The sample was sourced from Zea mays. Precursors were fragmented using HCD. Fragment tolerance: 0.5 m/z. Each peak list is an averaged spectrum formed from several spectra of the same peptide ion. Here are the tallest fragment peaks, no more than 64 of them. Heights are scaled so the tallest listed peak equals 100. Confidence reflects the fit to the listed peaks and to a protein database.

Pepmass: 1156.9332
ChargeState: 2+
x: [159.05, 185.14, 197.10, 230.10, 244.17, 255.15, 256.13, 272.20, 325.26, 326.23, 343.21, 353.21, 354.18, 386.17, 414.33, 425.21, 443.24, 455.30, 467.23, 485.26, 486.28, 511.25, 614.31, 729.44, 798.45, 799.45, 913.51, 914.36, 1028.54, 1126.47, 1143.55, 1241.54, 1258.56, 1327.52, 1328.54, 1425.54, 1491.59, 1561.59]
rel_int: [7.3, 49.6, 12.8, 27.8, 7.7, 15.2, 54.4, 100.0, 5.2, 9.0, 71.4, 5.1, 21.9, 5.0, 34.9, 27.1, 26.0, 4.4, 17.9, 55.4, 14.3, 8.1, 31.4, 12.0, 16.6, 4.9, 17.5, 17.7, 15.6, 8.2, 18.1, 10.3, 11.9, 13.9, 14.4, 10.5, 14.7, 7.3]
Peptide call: IAAAT[+79.9663]GAAYSDDDDS[+79.9663]DEAAAPR (low); alternatively IAAATGAAYS[+79.9663]DDDDS[+79.9663]DEAAAPR (very low); alternatively IAAATGAAY[+79.9663]SDDDDS[+79.9663]DEAAAPR (very low)
Assignments (top candidate):
  272.20 y2
  343.21 y3
  414.33 y4
  485.26 y5
  614.31 y6
  729.44 y7
  1126.47 y10
  1241.54 y11
  185.14 b2
  256.13 b3
  255.15 y2-17
  325.26 y3-18
  326.23 y3-17
  798.45 y8-98
  913.51 y9-98
  1028.54 y10-98
  1143.55 y11-98
  1258.56 y12-98
  1425.54 y13-18
  467.23 b6-98 or y5-18
  486.28 y5 M+1
  799.45 y8-98 M+1